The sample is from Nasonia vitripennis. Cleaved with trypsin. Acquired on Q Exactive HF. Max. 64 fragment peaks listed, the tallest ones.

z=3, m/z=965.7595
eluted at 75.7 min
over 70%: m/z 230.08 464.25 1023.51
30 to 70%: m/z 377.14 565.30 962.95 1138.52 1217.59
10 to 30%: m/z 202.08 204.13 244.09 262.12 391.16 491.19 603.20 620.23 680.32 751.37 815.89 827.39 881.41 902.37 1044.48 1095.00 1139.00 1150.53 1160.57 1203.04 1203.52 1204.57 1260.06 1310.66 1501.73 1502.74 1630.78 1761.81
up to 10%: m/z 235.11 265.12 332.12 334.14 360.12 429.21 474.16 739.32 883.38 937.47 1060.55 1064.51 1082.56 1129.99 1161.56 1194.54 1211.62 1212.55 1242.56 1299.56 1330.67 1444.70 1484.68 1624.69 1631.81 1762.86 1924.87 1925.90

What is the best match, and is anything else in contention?
NDFNESTYYMEGNLGHPVFDTPYGK
Confidence: 0.99

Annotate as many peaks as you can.
204.13  y(2)
464.25  y(4)
565.30  y(5)
680.32  y(6)
827.39  y(7)
1023.51  y(9)
1160.57  y(10)
1217.59  y(11)
1330.67  y(12)
1444.70  y(13)
1501.73  y(14)
751.37  y(14)^2+
1630.78  y(15)
815.89  y(15)^2+
1761.81  y(16)
881.41  y(16)^2+
1924.87  y(17)
962.95  y(17)^2+
1044.48  y(18)^2+
1095.00  y(19)^2+
1138.52  y(20)^2+
1203.04  y(21)^2+
1260.06  y(22)^2+
230.08  b(2)
377.14  b(3)
491.19  b(4)
620.23  b(5)
1129.99  y(20)-NH3^2+
1194.54  y(21)-NH3^2+
360.12  b(3)-NH3
474.16  b(4)-NH3
603.20  b(5)-NH3
202.08  a(2)
244.09  int(NE)
262.12  int(FN)
265.12  int(TY)
391.16  int(FNE)
1502.74  y(14) 13C

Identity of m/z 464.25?
The ion observed at m/z 464.25 is y(4). It represents the last 4 residues (PYGK), charge 1+.

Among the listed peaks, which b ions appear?
b2, b3, b4 and b5.

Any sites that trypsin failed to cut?
Missed sites: 0.

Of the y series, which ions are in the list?
y2, y4, y5, y6, y7, y9, y10, y11, y12, y13, y14, y15, y16, y17, y18, y19, y20, y21 and y22.